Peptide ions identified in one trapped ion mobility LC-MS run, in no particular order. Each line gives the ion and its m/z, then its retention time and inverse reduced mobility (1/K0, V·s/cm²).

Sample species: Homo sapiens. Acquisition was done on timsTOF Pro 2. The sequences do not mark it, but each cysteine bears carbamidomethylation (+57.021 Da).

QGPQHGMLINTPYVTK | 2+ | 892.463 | 56.0 min | 1.146
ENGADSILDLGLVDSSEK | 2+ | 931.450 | 84.5 min | 1.138
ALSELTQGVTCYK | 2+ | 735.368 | 60.0 min | 1.035
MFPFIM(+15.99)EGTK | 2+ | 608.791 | 73.1 min | 0.947
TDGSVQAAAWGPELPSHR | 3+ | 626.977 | 58.0 min | 0.933
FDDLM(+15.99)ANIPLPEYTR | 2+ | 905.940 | 81.2 min | 1.120
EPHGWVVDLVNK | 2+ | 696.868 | 64.1 min | 1.026
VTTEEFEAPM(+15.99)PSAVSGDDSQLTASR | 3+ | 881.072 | 65.9 min | 1.002
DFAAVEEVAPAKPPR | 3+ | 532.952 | 58.9 min | 0.894
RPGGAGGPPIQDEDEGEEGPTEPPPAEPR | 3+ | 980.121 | 49.7 min | 1.027
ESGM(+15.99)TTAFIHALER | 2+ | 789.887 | 60.5 min | 1.090
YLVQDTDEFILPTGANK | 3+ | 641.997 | 79.6 min | 0.932
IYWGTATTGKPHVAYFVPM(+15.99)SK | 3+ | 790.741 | 63.7 min | 1.027
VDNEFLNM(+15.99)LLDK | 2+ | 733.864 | 85.1 min | 1.018
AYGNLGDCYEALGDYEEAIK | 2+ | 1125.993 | 80.4 min | 1.289
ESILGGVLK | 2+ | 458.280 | 66.0 min | 0.826
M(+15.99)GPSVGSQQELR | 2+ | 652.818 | 35.6 min | 0.960
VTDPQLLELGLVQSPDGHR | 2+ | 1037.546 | 76.5 min | 1.238
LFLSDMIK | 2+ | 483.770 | 76.9 min | 0.849
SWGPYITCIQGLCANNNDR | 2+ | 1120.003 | 80.3 min | 1.238
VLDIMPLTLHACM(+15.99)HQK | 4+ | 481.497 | 65.3 min | 0.798
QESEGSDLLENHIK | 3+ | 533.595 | 47.9 min | 0.876
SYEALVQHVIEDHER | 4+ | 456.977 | 65.5 min | 0.781
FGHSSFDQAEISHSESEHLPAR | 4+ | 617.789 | 47.5 min | 0.934
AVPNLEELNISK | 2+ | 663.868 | 68.3 min | 0.972
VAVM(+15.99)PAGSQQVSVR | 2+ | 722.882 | 42.2 min | 1.014
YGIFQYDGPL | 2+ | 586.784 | 93.0 min | 0.891
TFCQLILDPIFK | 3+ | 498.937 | 95.5 min | 0.810
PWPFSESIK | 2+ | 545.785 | 70.6 min | 0.898
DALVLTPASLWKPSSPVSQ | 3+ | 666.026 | 91.1 min | 0.873
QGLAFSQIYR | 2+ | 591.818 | 64.0 min | 0.931
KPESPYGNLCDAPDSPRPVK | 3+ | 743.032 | 45.6 min | 1.000
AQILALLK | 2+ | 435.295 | 70.4 min | 0.823
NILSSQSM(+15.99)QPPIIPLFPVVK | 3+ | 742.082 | 98.8 min | 0.897
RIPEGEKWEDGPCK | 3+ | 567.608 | 35.7 min | 0.879
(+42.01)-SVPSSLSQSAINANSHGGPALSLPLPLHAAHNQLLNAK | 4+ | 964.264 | 85.3 min | 1.074
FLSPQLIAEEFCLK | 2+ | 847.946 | 97.8 min | 1.094